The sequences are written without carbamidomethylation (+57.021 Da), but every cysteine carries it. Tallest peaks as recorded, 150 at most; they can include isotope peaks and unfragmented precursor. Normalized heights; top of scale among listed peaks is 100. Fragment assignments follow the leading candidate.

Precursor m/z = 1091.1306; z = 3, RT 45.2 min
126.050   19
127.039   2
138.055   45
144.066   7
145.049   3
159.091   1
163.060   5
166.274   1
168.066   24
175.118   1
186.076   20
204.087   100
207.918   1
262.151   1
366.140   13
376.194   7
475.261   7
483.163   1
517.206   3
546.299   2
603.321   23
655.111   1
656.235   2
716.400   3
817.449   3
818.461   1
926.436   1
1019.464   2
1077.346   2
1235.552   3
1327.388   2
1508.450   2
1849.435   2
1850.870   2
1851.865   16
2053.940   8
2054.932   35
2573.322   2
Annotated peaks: y2 +SR at 262.15, y3 +N at 376.19, y4 +V at 475.26, y5 +A at 546.30, y6 +G at 603.32, y7 +I at 716.40, y8 +T at 817.45, b4 at 517.21, HexNAc fragment oxonium at 138.06, HexNAc fragment oxonium at 144.07, HexNAc-2H2O oxonium at 168.07, HexNAc-H2O oxonium at 186.08, HexNAc oxonium at 204.09, HexHexNAc oxonium at 366.14, Y0 at 1851.87, Y1 at 2054.93, imm(W) at 159.09
Putative peptide: WTNDLGSN[+1419.5022]M[+15.9949]TIGAVNSR (strong)
Mods: an N-glycan of composition HexNAc3Hex5 on N8 and oxidation on M9
Elemental formula: C130H211N27O68S
Calculated mass: 3270.3603 Da
Mass error: +2.9 ppm
Cleavages seen: 8 of 16
Neutral mass: 3270.370 Da

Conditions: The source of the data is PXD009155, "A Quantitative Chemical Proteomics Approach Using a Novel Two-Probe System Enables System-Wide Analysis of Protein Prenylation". The study covers Homo sapiens and Mus musculus. Digested with trypsin. Mass spectrometer used: Q Exactive.